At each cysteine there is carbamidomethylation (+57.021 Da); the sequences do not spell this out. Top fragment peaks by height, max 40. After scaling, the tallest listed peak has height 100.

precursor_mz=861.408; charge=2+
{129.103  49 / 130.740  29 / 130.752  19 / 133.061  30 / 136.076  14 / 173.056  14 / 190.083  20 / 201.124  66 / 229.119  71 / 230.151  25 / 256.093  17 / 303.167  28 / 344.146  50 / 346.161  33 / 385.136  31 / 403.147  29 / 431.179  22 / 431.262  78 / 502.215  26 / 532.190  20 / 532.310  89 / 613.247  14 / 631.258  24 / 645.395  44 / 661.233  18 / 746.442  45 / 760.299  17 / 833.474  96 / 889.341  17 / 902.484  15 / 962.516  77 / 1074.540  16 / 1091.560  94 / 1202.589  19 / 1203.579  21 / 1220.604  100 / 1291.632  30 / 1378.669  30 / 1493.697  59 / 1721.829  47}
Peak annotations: 133.061 y1, 190.083 y2, 303.167 y3, 431.262 y4, 532.310 y5, 645.395 y6, 746.442 y7, 833.474 y8, 962.516 y9, 1091.560 y10, 1220.604 y11, 1291.632 y12, 1378.669 y13, 1493.697 y14, 229.119 b2, 344.146 b3, 431.179 b4, 502.215 b5, 631.258 b6, 760.299 b7, 889.341 b8, 173.056 y2-NH3, 1074.540 y10-NH3, 1202.589 y11-H2O, 1203.579 y11-NH3, 613.247 b6-H2O, 201.124 a2, 230.151 internal-TK, 403.147 internal-EDSA
Likeliest peptide: VEDSAEEESTLTKLGN
Estimated probability: 99%
Alternative assignments: none in contention
Modified residues: none
Elemental formula: C70H116N18O32
Calculated monoisotopic mass: 1720.8003 Da
Intensity explained: 81%
Observed mass: 1720.801 Da

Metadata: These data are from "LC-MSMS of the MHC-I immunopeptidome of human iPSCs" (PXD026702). Biological source: Homo sapiens. The study profiles MHC class I-presented peptides of human induced pluripotent stem cells to find pluripotency-associated peptides that could serve as shared tumor-specific antigens. Three iPSC lines were analysed either untreated or after interferon gamma treatment to raise MHC-I levels, each in two technical injections. Digestion enzyme: none used. What were the spectra measured on? Q Exactive HF.